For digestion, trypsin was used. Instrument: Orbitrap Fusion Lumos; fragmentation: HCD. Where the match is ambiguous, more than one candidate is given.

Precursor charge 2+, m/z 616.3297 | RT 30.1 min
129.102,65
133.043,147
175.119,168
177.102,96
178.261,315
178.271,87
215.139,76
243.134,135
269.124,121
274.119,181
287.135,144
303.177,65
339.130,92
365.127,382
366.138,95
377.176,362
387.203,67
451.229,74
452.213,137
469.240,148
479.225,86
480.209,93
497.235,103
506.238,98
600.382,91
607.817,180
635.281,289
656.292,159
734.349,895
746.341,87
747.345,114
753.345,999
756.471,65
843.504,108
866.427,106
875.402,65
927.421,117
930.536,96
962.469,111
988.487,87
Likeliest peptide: RLPENLYNGR
ID confidence: 0.60
Close rivals: -
Observed mass: 1230.645 Da
Fragment matches:
- 175.119: y1
- 607.817: parent-NH3 2+
- 962.469: y8
Another precursor seems to contribute: GFC[Carbamidomethyl]LPPHC[Carbamidomethyl]SR (2+), giving b3 365.127, y5 656.292, y6 753.345, y7 866.427